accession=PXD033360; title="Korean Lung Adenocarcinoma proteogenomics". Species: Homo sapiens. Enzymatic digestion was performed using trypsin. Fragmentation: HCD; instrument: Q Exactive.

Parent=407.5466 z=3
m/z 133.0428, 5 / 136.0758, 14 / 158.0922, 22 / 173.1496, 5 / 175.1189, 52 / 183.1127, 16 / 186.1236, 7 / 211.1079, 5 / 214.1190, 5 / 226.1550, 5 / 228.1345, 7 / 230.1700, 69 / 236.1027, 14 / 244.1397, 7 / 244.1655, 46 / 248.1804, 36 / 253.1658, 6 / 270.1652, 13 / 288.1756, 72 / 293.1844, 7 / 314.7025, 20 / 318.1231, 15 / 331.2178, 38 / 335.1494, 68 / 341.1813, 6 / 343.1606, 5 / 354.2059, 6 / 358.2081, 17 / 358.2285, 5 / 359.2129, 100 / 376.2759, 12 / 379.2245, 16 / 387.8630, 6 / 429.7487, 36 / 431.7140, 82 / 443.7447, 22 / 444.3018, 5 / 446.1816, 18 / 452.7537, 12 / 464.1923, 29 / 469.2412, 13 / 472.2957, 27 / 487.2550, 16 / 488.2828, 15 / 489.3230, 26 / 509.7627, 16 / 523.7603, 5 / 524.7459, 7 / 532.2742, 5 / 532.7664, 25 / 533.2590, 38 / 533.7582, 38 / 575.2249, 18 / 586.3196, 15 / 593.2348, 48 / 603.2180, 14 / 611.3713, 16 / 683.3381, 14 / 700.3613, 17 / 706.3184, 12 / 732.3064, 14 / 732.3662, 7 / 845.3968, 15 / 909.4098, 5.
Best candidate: [TMT6plex]-ELREEC[Carbamidomethyl]R
Conf.: 0.99
Modifications: a TMT 6/10/11-plex tag on the N-terminus and carbamidomethylation on C6
Precursor error: -0.2 ppm
Matched intensity: 52%
Cleavages seen: 6 of 6
Neutral mass: 1219.618 Da
Order not shown by the fragments: none
Peak annotations:
ion	m/z
b1	359.2129
y6++	431.7140
intact tag	230.1700
y2	335.1494
y1	175.1189
y4	593.2348
a1	331.2178
y3	464.1923
b2	472.2957
y1-NH3	158.0922
b5++	443.7447
b3++	314.7025
y3-H2O	446.1816
y4-H2O	575.2249
b4++	379.2245
b3-NH3	611.3713
y6-NH3	845.3968
y2-NH3	318.1231
y5-NH3	732.3064
imm(C(cam))	133.0428
b6++	523.7603
a2	444.3018